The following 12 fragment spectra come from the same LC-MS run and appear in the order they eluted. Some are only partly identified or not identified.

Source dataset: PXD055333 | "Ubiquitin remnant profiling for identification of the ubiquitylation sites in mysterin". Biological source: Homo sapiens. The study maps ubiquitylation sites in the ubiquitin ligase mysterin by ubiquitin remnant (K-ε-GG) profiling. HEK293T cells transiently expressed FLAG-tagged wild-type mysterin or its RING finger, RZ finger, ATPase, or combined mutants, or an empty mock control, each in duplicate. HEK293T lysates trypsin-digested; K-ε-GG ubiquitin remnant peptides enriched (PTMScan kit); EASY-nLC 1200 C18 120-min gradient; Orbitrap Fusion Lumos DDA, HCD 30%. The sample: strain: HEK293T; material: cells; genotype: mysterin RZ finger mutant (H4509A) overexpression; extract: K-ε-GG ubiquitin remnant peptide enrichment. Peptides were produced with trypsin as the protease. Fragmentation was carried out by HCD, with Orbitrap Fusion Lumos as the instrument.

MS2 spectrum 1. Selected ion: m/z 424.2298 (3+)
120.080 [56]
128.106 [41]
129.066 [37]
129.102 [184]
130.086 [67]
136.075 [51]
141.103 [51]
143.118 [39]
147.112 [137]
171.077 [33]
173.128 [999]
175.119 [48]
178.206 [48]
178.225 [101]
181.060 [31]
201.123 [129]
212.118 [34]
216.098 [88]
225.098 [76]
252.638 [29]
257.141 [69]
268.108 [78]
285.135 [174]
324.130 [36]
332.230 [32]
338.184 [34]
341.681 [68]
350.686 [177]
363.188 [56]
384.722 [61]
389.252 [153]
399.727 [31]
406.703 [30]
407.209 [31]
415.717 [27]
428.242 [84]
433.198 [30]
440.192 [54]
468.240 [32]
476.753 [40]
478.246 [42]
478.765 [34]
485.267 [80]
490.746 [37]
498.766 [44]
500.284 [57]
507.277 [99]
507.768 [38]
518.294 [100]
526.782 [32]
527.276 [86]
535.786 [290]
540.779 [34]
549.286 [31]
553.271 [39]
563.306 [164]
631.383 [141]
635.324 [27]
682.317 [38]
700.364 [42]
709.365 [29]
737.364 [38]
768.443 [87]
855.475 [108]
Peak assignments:
129.102  y1-18
130.086  y1-17
147.112  y1
173.128  a2
201.123  b2
216.098  int TN
225.098  int SH
338.184  int SHL
384.722  y5^2
389.252  y2
428.242  y6^2
440.192  int TNSH
476.753  y7-17^2
485.267  y7^2
500.284  y3-18
518.294  y3
526.782  y8-18^2
527.276  y8-17^2
535.786  y8^2
631.383  y4
768.443  y5
855.475  y6
Best candidate: SLTNSHLEK(+114.04)K (confidence 98%)
Modified residues: a diglycine remnant of ubiquitin on K9 | Calculated monoisotopic mass: 1269.6677 Da | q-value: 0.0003 | Taxon: Homo sapiens | Precursor neutral mass: 1269.668 Da

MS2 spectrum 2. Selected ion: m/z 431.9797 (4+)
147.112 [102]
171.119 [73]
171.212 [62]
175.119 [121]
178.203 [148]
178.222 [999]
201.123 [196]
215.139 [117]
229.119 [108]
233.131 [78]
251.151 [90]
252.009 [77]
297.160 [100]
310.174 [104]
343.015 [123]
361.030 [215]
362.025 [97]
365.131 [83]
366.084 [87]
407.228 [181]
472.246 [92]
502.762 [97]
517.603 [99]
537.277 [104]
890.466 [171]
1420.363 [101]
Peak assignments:
147.112  y1
201.123  a2
229.119  b2
310.174  y2
407.228  y3
502.762  y8^2
890.466  y7
Best candidate: VELHK(+114.04)NPEKEPYK (confidence 90%) or VELHKNPEK(+114.04)EPYK (confidence 10%)
These differ only in where the modification sits.
Modified residues: a diglycine remnant of ubiquitin on K5 | Calculated monoisotopic mass: 1723.8893 Da | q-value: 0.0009 | Taxon: Homo sapiens | Precursor neutral mass: 1723.890 Da

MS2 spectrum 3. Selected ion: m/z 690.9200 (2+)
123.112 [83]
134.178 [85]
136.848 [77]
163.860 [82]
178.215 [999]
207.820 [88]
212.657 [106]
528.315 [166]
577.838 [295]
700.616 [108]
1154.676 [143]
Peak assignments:
528.315  y5
577.838  y10^2
1154.676  y10
Best candidate: ILAGK(+114.04)QKPNLGK (confidence 30%) or ILAGKQK(+114.04)PNLGK (confidence 30%)
These differ only in where the modification sits.
Precursor neutral mass: 1379.825 Da

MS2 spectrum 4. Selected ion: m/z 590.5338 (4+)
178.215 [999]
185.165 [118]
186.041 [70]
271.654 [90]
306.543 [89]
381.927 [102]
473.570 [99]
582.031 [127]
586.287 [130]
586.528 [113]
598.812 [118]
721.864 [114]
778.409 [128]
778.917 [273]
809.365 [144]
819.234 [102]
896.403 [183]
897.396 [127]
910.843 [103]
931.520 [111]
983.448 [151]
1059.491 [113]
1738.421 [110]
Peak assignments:
586.287  precursor-17^4
809.365  y7
896.403  y8
983.448  b16-17^2
1059.491  y17^2
Best candidate: QLK(+114.04)HRPSDHSYSDSTEMVK (confidence 60%)
Precursor neutral mass: 2358.106 Da

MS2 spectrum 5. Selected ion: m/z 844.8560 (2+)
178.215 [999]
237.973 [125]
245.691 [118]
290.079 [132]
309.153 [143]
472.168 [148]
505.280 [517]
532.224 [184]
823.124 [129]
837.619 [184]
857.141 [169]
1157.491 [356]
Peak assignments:
290.079  b2
505.280  y4
532.224  b3
1157.491  y9
Best candidate: C(+57.02)EK(+114.04)C(+57.02)DTEFPNFK (confidence 90%)
Modified residues: carbamidomethylation on C1, a diglycine remnant of ubiquitin on K3 and carbamidomethylation on C4 | Calculated monoisotopic mass: 1687.6970 Da | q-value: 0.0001 | Taxon: Homo sapiens | Precursor neutral mass: 1687.697 Da

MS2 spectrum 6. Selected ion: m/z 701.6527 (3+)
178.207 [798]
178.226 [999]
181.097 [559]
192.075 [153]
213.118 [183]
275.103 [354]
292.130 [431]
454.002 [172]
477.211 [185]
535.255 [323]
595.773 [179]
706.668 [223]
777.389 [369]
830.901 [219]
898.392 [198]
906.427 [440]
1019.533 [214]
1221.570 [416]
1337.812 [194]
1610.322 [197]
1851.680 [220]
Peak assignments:
275.103  b2-17
292.130  b2
477.211  int QSFN
535.255  y4
777.389  y5
906.427  y6
1019.533  y7
1221.570  y9
Best candidate: YQSFNNQSDLEK(+114.04)EMQK (confidence 90%)
Modified residues: a diglycine remnant of ubiquitin on K12 | Calculated monoisotopic mass: 2101.9375 Da | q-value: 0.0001 | Taxon: Homo sapiens | Precursor neutral mass: 2101.936 Da

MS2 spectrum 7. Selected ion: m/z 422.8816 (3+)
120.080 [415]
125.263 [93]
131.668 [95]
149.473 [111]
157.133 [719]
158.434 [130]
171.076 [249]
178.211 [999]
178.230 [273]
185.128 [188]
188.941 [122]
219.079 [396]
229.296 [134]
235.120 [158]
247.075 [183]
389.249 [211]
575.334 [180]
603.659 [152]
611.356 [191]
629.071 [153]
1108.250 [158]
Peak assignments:
120.080  F immonium
157.133  a2
185.128  b2
389.249  y2
575.334  y3
Best candidate: ALDMFNWK(+114.04)K (confidence 85%)
Modified residues: a diglycine remnant of ubiquitin on K8 | Calculated monoisotopic mass: 1265.6227 Da | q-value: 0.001 | Taxon: Homo sapiens | Precursor neutral mass: 1265.623 Da

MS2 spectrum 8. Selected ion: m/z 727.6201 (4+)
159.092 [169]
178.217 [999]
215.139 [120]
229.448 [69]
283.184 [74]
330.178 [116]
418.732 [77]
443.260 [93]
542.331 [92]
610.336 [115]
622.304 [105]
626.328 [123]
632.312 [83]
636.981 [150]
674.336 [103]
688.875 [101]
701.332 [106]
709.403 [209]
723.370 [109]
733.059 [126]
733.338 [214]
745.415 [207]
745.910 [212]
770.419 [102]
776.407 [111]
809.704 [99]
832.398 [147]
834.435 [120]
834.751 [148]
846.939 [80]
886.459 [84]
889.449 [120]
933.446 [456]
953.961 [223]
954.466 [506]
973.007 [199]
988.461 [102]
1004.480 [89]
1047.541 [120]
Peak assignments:
159.092  W immonium
330.178  b2
443.260  b3
542.331  b4
688.875  b12^2
723.370  precursor-17^4
733.338  y6
745.415  b13^2
745.910  b13^2 iso1
832.398  y7
886.459  b15-18^2
933.446  y8
1004.480  y9
Best candidate: SK(+114.04)IVGAPMHDLLLWNNATVTTC(+57.02)HSK (confidence 90%)
Modified residues: a diglycine remnant of ubiquitin on K2 and carbamidomethylation on C22 | Calculated monoisotopic mass: 2906.4531 Da | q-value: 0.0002 | Taxon: Homo sapiens | Precursor neutral mass: 2906.451 Da

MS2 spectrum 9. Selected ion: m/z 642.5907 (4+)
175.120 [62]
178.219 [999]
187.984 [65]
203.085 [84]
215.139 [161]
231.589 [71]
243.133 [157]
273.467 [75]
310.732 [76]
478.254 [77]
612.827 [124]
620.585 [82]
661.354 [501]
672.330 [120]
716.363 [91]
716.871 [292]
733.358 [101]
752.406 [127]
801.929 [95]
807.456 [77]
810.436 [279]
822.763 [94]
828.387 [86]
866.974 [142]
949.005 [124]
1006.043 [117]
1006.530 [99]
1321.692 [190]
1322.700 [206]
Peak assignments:
175.120  y1
203.085  int MA
215.139  a2
243.133  b2
612.827  y9^2
661.354  y10^2
672.330  b6
716.363  y11-18^2
716.871  y11-17^2
752.406  y6
801.929  y13-17^2
810.436  y13^2
866.974  y14^2
1321.692  y10
1322.700  y10 iso1
Best candidate: LEMALNYLGIQPTK(+114.04)EQHQALR (confidence 90%)
Modified residues: a diglycine remnant of ubiquitin on K14 | Calculated monoisotopic mass: 2566.3326 Da | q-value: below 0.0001 | Taxon: Homo sapiens | Precursor neutral mass: 2566.334 Da

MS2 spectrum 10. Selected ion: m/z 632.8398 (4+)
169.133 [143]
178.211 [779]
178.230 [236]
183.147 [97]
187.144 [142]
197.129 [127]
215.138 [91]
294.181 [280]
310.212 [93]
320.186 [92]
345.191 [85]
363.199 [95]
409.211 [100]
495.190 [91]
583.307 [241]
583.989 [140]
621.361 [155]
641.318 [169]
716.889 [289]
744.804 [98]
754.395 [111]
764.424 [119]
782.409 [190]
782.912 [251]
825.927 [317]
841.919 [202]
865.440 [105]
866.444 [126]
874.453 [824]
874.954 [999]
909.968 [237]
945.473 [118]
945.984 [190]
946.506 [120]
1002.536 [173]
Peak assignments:
294.181  y2
310.212  int LPV
409.211  y3
583.307  y13^3
621.361  b6-18
716.889  y10^2
764.424  y5
782.409  y11^2
782.912  y11^2 iso1
825.927  y12^2
865.440  y13-18^2
874.453  y13^2
874.954  y13^2 iso1
909.968  y14^2
Best candidate: ESLPVIAAPSMWTRPQIK(+114.04)DFK (confidence 90%)
Modified residues: a diglycine remnant of ubiquitin on K18 | Calculated monoisotopic mass: 2527.3257 Da | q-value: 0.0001 | Taxon: Homo sapiens | Precursor neutral mass: 2527.330 Da

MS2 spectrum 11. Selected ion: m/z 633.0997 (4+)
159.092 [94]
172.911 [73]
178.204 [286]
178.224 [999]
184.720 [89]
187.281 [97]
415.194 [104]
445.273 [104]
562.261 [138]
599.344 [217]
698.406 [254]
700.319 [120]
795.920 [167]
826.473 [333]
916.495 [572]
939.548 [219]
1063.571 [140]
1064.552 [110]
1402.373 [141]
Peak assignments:
415.194  int GDK(+114.04)
445.273  y4
562.261  int GDK(+114.04)F
599.344  b5
698.406  b6
795.920  y13^2
826.473  b7
916.495  y8
939.548  b8
1063.571  y9
Best candidate: KLEEVVQILGDK(+114.04)FPC(+57.02)TLVAQK (confidence 90%)
Modified residues: a diglycine remnant of ubiquitin on K12 and carbamidomethylation on C15 | Calculated monoisotopic mass: 2528.3672 Da | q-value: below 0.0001 | Taxon: Homo sapiens | Precursor neutral mass: 2528.370 Da

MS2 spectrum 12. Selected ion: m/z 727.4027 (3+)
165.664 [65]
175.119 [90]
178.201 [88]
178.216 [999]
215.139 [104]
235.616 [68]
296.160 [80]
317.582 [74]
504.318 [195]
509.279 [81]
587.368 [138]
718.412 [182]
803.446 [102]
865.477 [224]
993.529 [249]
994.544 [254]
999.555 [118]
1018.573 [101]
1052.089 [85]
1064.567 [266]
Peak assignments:
175.119  y1
215.139  int IT
504.318  b4
509.279  b9^2
587.368  y4
718.412  y5
865.477  y6
993.529  y7
994.544  b17-18^2
999.555  b9-18
1064.567  y8
Best candidate: KYLVPSDITVAQFMWIIR (confidence 90%)
Modified residues: none | Calculated monoisotopic mass: 2179.1864 Da | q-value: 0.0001 | Taxon: Homo sapiens | Precursor neutral mass: 2179.186 Da